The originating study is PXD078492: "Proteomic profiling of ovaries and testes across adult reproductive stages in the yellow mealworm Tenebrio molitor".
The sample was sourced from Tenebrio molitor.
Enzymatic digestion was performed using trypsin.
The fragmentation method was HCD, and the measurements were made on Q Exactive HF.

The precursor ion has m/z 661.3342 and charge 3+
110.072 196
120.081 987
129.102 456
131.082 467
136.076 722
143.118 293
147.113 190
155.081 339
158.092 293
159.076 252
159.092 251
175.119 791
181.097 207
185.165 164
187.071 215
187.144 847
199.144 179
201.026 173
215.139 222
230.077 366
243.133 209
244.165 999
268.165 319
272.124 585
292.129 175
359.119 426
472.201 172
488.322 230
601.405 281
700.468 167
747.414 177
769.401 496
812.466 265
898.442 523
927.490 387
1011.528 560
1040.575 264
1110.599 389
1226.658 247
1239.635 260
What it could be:
  (+57.02)-TLNDELEVIEGFKFDR (20%)
  TLNDE(+57.02)LEVIEGFKFDR (10%)
  TLND(+57.02)ELEVIEGFKFDR (5%)
What each peak is, taking the likeliest candidate:
* 175.119 = y1
* 769.401 = y6
* 898.442 = y7
* 1011.528 = y8
* 1110.599 = y9
* 1239.635 = y10
* 159.076 = b1
* 158.092 = y1-NH3
* 131.082 = a1
* 244.165 = a2
* 187.071 = internal-EG
* 215.139 = internal-EL-CO
* 230.077 = internal-ND
* 243.133 = internal-EL
* 359.119 = internal-NDE
* 472.201 = internal-LNDE
* 120.081 = imm(F)